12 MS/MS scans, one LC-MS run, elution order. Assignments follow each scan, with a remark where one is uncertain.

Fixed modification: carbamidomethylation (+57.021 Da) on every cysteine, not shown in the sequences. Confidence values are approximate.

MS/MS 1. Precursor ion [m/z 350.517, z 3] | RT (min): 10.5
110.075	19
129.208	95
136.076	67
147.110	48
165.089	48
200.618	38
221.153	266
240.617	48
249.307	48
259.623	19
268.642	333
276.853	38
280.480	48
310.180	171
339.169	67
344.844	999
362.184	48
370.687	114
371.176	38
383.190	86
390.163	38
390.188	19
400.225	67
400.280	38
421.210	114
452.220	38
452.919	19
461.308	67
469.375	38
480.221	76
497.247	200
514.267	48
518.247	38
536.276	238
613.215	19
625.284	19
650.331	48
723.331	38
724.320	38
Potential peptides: {"KRDNPEYK": "low"}
Ion assignments:
110.075	19	?
129.208	95	?
136.076	67	Y immonium
147.110	48	y1
165.089	48	?
200.618	38	b3^2
221.153	266	?
240.617	48	?
249.307	48	?
259.623	19	?
268.642	333	y4^2
276.853	38	?
280.480	48	?
310.180	171	y2
339.169	67	?
344.844	999	precursor-NH3^3
362.184	48	b6-NH3^2
370.687	114	b6^2
371.176	38	?
383.190	86	b3-NH3
390.163	38	internal PEY
390.188	19	?
400.225	67	b3
400.280	38	?
421.210	114	y3-H2O
452.220	38	b7^2
452.919	19	?
461.308	67	?
469.375	38	?
480.221	76	?
497.247	200	b4-NH3
514.267	48	b4
518.247	38	y4-H2O
536.276	238	y4
613.215	19	?
625.284	19	?
650.331	48	y5
723.331	38	b6-NH3
724.320	38	?

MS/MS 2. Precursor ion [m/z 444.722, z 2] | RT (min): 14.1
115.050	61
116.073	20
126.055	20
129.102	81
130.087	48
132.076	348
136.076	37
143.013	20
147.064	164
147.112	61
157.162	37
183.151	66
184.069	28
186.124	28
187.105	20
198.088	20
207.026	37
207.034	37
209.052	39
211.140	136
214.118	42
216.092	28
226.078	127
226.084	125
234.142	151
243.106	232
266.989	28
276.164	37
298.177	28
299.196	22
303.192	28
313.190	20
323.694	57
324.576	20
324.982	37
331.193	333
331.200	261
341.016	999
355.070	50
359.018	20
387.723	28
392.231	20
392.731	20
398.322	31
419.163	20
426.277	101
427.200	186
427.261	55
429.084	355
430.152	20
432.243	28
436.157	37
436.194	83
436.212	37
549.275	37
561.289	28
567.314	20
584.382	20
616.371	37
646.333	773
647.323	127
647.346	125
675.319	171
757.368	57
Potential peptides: {"NQPICTR": "fairly high"}
Molecular formula: C35H61N13O12S | Bonds covered: 4 of 6 | Order not fixed by the main ion series: N1-Q2, T6-R7
Ion assignments:
115.050	61	?
116.073	20	?
126.055	20	?
129.102	81	?
130.087	48	?
132.076	348	?
136.076	37	?
143.013	20	?
147.064	164	?
147.112	61	?
157.162	37	?
183.151	66	?
184.069	28	?
186.124	28	?
187.105	20	?
198.088	20	?
207.026	37	?
207.034	37	?
209.052	39	?
211.140	136	?
214.118	42	?
216.092	28	?
226.078	127	b2-NH3
226.084	125	?
234.142	151	?
243.106	232	b2
266.989	28	?
276.164	37	y2
298.177	28	?
299.196	22	?
303.192	28	?
313.190	20	?
323.694	57	?
324.576	20	?
324.982	37	?
331.193	333	?
331.200	261	?
341.016	999	?
355.070	50	?
359.018	20	?
387.723	28	?
392.231	20	?
392.731	20	?
398.322	31	?
419.163	20	y3-NH3
426.277	101	?
427.200	186	?
427.261	55	?
429.084	355	?
430.152	20	?
432.243	28	?
436.157	37	?
436.194	83	y3
436.212	37	?
549.275	37	y4
561.289	28	?
567.314	20	?
584.382	20	?
616.371	37	?
646.333	773	y5
647.323	127	?
647.346	125	y5 iso1
675.319	171	?
757.368	57	?

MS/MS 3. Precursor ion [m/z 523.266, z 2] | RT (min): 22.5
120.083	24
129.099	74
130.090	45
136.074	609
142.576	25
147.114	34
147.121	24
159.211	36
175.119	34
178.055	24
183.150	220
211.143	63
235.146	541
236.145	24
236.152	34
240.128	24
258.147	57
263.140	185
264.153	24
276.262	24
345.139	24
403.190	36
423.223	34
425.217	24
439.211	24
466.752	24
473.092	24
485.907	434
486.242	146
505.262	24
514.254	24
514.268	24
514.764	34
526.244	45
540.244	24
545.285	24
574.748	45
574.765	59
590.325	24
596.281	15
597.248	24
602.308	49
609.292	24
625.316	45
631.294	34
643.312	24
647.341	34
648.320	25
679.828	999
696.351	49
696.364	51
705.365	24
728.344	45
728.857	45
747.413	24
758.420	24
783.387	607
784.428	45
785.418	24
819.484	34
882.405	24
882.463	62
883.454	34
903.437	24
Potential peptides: {"YVSAVSYEK": "high"}
Molecular formula: C48H72N10O16 | Bonds covered: 7 of 8 | Order not fixed by the main ion series: Y7-E8
Ion assignments:
120.083	24	?
129.099	74	y1-H2O
130.090	45	y1-NH3
136.074	609	Y immonium
142.576	25	?
147.114	34	y1
147.121	24	?
159.211	36	?
175.119	34	?
178.055	24	?
183.150	220	?
211.143	63	?
235.146	541	a2
236.145	24	a2 iso1
236.152	34	a2 iso1
240.128	24	?
258.147	57	y2-H2O
263.140	185	b2
264.153	24	?
276.262	24	?
345.139	24	?
403.190	36	b4-H2O
423.223	34	?
425.217	24	?
439.211	24	y3
466.752	24	?
473.092	24	?
485.907	434	?
486.242	146	?
505.262	24	?
514.254	24	precursor-H2O^2
514.268	24	?
514.764	34	precursor-NH3^2
526.244	45	y4
540.244	24	?
545.285	24	?
574.748	45	?
574.765	59	?
590.325	24	?
596.281	15	?
597.248	24	?
602.308	49	?
609.292	24	?
625.316	45	y5
631.294	34	?
643.312	24	?
647.341	34	?
648.320	25	?
679.828	999	?
696.351	49	y6
696.364	51	?
705.365	24	?
728.344	45	?
728.857	45	?
747.413	24	?
758.420	24	?
783.387	607	y7
784.428	45	?
785.418	24	?
819.484	34	?
882.405	24	?
882.463	62	y8
883.454	34	y8 iso1
903.437	24	?

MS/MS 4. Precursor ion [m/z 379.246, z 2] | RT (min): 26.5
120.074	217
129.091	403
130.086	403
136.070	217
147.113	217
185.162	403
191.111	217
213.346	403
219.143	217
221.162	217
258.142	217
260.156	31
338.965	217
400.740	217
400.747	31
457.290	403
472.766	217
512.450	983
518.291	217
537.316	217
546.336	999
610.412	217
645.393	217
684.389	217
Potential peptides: no reliable match

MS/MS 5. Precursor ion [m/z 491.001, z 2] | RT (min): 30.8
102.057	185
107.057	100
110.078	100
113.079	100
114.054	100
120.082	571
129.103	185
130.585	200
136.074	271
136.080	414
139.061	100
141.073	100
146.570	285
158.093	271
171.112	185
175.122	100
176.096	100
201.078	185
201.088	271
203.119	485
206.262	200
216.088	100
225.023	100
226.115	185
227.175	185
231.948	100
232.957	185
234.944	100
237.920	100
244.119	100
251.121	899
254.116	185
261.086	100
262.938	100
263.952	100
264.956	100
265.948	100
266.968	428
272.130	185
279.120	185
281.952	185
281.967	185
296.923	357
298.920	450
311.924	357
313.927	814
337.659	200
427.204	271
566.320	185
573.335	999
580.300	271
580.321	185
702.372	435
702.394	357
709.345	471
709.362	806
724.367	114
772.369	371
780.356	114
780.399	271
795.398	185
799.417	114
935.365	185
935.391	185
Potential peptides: not identified

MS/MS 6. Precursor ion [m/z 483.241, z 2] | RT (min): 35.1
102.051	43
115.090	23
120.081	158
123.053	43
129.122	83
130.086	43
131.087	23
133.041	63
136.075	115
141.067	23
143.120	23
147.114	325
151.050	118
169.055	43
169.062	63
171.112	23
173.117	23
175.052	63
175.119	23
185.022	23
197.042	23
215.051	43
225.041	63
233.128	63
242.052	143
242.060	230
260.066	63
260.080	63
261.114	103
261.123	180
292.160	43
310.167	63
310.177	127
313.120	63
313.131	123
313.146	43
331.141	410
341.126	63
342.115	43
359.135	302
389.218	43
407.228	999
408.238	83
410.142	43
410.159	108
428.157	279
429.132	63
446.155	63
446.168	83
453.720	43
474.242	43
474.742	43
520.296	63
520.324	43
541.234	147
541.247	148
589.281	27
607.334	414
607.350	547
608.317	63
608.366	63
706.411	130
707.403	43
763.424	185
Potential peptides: not identified

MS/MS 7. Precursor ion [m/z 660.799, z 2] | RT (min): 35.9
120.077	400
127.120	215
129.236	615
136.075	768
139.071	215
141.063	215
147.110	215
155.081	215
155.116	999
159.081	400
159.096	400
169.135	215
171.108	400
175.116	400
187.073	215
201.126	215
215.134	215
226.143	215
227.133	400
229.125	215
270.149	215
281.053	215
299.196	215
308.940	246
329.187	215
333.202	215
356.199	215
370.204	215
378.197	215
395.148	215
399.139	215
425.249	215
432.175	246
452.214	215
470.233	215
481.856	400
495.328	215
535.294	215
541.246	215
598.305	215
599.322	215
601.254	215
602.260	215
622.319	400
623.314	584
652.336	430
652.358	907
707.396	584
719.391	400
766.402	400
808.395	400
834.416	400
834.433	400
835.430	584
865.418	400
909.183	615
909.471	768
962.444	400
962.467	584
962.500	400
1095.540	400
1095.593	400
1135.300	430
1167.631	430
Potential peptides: {"GEDGPGWSTTWK": "fairly high"}
Molecular formula: C59H81N15O20 | Bonds covered: 8 of 11 | Order not fixed by the main ion series: G1-E2, D3-G4
Ion assignments:
120.077	400	?
127.120	215	?
129.236	615	?
136.075	768	?
139.071	215	?
141.063	215	?
147.110	215	y1
155.081	215	?
155.116	999	?
159.081	400	a2
159.096	400	?
169.135	215	?
171.108	400	?
175.116	400	?
187.073	215	b2
201.126	215	?
215.134	215	?
226.143	215	?
227.133	400	?
229.125	215	?
270.149	215	?
281.053	215	?
299.196	215	?
308.940	246	?
329.187	215	?
333.202	215	y2
356.199	215	?
370.204	215	?
378.197	215	?
395.148	215	?
399.139	215	?
425.249	215	?
432.175	246	?
452.214	215	?
470.233	215	?
481.856	400	?
495.328	215	?
535.294	215	y4
541.246	215	?
598.305	215	?
599.322	215	?
601.254	215	?
602.260	215	?
622.319	400	y5
623.314	584	?
652.336	430	?
652.358	907	?
707.396	584	?
719.391	400	?
766.402	400	?
808.395	400	y6
834.416	400	?
834.433	400	?
835.430	584	?
865.418	400	y7
909.183	615	?
909.471	768	?
962.444	400	?
962.467	584	y8
962.500	400	?
1095.540	400	?
1095.593	400	?
1135.300	430	?
1167.631	430	?

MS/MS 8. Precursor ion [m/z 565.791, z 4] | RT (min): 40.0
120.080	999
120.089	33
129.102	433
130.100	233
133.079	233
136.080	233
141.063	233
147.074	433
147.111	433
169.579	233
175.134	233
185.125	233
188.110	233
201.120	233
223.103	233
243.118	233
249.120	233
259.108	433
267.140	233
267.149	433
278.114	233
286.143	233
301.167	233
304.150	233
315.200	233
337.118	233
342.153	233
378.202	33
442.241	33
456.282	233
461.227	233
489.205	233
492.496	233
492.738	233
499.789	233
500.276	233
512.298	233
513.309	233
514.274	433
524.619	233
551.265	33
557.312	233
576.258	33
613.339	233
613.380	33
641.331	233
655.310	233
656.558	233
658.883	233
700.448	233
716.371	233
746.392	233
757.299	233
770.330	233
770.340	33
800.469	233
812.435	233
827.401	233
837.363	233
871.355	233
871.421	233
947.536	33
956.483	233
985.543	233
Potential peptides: not identified

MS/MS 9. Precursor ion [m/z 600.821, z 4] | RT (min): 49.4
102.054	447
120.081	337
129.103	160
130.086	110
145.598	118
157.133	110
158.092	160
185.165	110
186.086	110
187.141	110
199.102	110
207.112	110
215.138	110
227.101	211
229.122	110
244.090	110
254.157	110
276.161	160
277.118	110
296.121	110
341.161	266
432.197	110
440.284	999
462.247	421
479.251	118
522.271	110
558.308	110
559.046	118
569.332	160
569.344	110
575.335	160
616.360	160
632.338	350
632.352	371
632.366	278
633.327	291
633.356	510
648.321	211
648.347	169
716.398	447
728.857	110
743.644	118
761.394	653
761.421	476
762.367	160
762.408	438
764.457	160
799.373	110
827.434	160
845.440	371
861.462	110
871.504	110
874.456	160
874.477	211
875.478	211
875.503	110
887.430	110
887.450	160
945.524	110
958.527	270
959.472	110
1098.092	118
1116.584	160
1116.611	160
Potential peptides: {"AKSDFVKEPIPENALEGLWTR": "fairly high"}
Molecular formula: C109H170N28O33 | Bonds covered: 7 of 20 | Order not fixed by the main ion series: A1-I10, P11-N13, W19-R21
Ion assignments:
102.054	447	E immonium
120.081	337	F immonium
129.103	160	?
130.086	110	?
145.598	118	?
157.133	110	?
158.092	160	y1-NH3
185.165	110	?
186.086	110	?
187.141	110	?
199.102	110	?
207.112	110	?
215.138	110	?
227.101	211	?
229.122	110	?
244.090	110	?
254.157	110	?
276.161	160	?
277.118	110	?
296.121	110	?
341.161	266	?
432.197	110	?
440.284	999	?
462.247	421	y3
479.251	118	?
522.271	110	?
558.308	110	b10^2
559.046	118	?
569.332	160	?
569.344	110	?
575.335	160	y4
616.360	160	?
632.338	350	?
632.352	371	y5
632.366	278	?
633.327	291	?
633.356	510	?
648.321	211	?
648.347	169	?
716.398	447	?
728.857	110	?
743.644	118	?
761.394	653	y6
761.421	476	?
762.367	160	?
762.408	438	y6 iso1
764.457	160	?
799.373	110	?
827.434	160	?
845.440	371	?
861.462	110	?
871.504	110	?
874.456	160	?
874.477	211	y7
875.478	211	y7 iso1
875.503	110	?
887.430	110	?
887.450	160	b8-H2O
945.524	110	y8
958.527	270	?
959.472	110	?
1098.092	118	?
1116.584	160	?
1116.611	160	?
Another precursor seems to contribute: LVFHFADGAEFEPPVK, charge 3, m/z 601.64; its peaks: y4 440.284, y5 569.332, y6 716.398, y7 845.440

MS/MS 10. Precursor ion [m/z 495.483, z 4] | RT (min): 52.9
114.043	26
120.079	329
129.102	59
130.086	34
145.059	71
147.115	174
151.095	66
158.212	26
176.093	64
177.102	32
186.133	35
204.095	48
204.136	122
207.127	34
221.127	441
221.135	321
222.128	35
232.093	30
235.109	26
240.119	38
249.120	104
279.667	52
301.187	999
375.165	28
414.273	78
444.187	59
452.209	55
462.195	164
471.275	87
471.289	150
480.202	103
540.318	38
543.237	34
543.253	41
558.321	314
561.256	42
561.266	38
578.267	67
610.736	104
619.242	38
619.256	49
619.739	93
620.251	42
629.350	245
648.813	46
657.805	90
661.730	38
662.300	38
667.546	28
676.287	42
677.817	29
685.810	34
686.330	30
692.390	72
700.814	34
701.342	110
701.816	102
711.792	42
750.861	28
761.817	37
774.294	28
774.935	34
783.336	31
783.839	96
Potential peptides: unassigned

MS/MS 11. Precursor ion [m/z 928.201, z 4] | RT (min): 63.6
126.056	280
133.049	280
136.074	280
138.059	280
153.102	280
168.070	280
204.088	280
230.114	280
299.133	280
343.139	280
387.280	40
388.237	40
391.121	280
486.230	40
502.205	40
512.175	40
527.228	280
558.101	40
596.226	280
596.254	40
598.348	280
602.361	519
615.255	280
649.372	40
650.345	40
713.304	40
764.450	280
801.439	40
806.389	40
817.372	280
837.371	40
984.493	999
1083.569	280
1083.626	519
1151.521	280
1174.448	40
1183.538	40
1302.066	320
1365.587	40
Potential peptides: {"TQCPQGSTNTNLVVPMNPSSPSITDVGYYVDVLR": "low"}
Ion assignments:
126.056	280	?
133.049	280	?
136.074	280	Y immonium
138.059	280	?
153.102	280	?
168.070	280	?
204.088	280	?
230.114	280	b2
299.133	280	internal NPS
343.139	280	internal PMN
387.280	40	y3
388.237	40	?
391.121	280	?
486.230	40	?
502.205	40	?
512.175	40	?
527.228	280	internal PMNPS
558.101	40	?
596.226	280	?
596.254	40	?
598.348	280	?
602.361	519	?
615.255	280	b5
649.372	40	?
650.345	40	y11^2
713.304	40	?
764.450	280	y6
801.439	40	?
806.389	40	?
817.372	280	?
837.371	40	?
984.493	999	y8
1083.569	280	y9
1083.626	519	?
1151.521	280	?
1174.448	40	?
1183.538	40	?
1302.066	320	?
1365.587	40	?

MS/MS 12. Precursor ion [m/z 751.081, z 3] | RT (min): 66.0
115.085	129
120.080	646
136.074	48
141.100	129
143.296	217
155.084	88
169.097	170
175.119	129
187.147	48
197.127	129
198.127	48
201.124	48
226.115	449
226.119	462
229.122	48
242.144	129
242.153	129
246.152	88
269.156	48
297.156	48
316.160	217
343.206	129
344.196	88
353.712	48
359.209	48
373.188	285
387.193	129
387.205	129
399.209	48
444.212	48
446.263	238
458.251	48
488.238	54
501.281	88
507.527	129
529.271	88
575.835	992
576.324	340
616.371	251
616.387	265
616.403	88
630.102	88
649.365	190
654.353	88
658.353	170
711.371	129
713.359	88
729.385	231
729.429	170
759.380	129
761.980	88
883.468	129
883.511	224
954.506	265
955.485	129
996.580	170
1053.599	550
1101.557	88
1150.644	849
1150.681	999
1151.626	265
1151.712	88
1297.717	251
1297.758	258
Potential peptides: no reliable match

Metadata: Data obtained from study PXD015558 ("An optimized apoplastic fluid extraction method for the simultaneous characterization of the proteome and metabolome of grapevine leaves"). The sample derives from Vitis vinifera. The study optimises a vacuum-infiltration-centrifugation method to extract apoplastic fluid from grapevine leaves for simultaneous proteome and metabolome profiling. Two cultivars, Trincadeira and Regent, were sampled from clonal plants. Proteins were fractionated by 1D gel and digested in-gel. Apoplastic fluid from vacuum-infiltrated leaves; proteins precipitated with ammonium acetate in methanol, separated by 1D gel into two fractions, in-gel trypsin digestion; nanoLC425 Eksigent coupled to a TripleTOF 6600, search against NCBI Vitis vinifera. Recorded for this sample: material: leaf apoplastic fluid; extract: apoplastic proteins, methanol/ammonium acetate precipitated, in-gel trypsin digest. Digestion of the proteins employed trypsin. The experiment used TripleTOF 6600 as its mass spectrometer.